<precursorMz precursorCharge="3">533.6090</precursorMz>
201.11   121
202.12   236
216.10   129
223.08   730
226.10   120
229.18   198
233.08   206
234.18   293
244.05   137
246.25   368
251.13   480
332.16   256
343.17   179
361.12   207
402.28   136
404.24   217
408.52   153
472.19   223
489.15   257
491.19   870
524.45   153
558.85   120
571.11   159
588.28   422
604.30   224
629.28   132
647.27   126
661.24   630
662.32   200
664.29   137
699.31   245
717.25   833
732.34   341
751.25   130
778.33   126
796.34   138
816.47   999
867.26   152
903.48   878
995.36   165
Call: SNIGHAESAAGISGLSK (confidence 99%)
Precursor mass error: -0.5 ppm
Explained intensity: 40%
Protein: Polyketide synthase PksL (pksL, Q05470)
Taxon: Bacillus subtilis
Explained peaks:
202.12,b_2+
216.10,y_2-H2O+
234.18,y_2+
246.25,y_5++
402.28,y_9++
404.24,y_4+
489.15,b_11-H2O++
491.19,y_5+
604.30,y_6+
661.24,y_7+
662.32,y_7+ iso1
699.31,y_15++
732.34,y_8+
778.33,b_8-H2O+
796.34,b_8+
867.26,b_9+
995.36,b_11+

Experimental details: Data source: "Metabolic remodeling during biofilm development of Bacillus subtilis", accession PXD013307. Sample organism: Bacillus subtilis subsp. subtilis NCIB 3610 = ATCC 6051 = DSM 10. Sample details: strain: NCIB 3610; material: pellicle biofilm cells; time: 28 h. Digestion protease: trypsin. The spectra were recorded with HCD fragmentation. Fragment masses are of low resolution, good to about 0.5 m/z.